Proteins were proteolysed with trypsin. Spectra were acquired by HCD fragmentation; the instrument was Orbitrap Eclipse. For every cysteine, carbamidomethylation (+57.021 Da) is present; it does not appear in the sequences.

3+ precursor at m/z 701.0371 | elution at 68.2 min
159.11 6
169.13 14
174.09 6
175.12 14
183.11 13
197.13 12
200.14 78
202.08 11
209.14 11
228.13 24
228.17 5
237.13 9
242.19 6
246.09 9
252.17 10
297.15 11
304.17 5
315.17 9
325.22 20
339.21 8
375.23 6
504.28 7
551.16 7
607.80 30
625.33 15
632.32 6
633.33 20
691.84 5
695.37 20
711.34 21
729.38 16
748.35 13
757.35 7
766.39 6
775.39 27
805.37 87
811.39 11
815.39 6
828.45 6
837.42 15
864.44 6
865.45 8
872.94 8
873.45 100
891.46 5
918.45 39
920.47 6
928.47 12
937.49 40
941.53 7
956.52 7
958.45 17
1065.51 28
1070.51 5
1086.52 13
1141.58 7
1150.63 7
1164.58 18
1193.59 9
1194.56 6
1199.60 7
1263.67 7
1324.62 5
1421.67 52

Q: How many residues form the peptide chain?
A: 18 residues long.

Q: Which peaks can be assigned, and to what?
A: 873.45 -> y15^2, 805.37 -> y7, 200.14 -> a2, 1421.67 -> y12, 937.49 -> y16^2, 918.45 -> y8, 1065.51 -> y9, 775.39 -> y13^2, 228.13 -> b2, 711.34 -> y12^2, 695.37 -> parent-NH3^3, 325.22 -> internal-KPV, 633.33 -> y5, 625.33 -> y16^3, 175.12 -> y1, 169.13 -> internal-PV-CO, 748.35 -> y6, 197.13 -> internal-PV, 1193.59 -> y10, 339.21 -> b3-NH3, 504.28 -> y4, 864.44 -> y15-H2O^2, 242.19 -> internal-LK, 375.23 -> y3, 766.39 -> y13-H2O^2, 1324.62 -> y11, 228.17 -> internal-VK

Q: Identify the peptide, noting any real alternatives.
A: NLKPVKPMQFLGDEETVR (0.99)